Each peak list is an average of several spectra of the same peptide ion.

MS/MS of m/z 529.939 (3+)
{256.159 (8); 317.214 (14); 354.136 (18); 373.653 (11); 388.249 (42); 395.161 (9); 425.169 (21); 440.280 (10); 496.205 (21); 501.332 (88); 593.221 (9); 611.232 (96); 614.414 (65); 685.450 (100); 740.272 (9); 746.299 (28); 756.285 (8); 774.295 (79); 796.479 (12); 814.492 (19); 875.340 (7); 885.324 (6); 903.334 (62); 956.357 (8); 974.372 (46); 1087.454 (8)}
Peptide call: SEHAADYEAIIAAVK
Probability correct: 99%
Alternatives: n/a
Modified residues: none | Formula: C70H110N18O24 | Share of listed intensity explained: 96% | Bond coverage: 10 of 14
Peak assignments: int IAA = 256.159 | y_3 = 317.214 | b_3 = 354.136 | y_4 = 388.249 | int HAAD = 395.161 | b_4 = 425.169 | b_5 = 496.205 | y_5 = 501.332 | b_6-H2O = 593.221 | b_6 = 611.232 | y_6 = 614.414 | y_7 = 685.450 | a_7 = 746.299 | b_7-H2O = 756.285 | b_7 = 774.295 | y_8-H2O = 796.479 | y_8 = 814.492 | a_8 = 875.340 | b_8-H2O = 885.324 | b_8 = 903.334 | b_9-H2O = 956.357 | b_9 = 974.372 | b_10 = 1087.454

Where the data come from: Derived from Zea mays. MS/MS fragmentation: CID.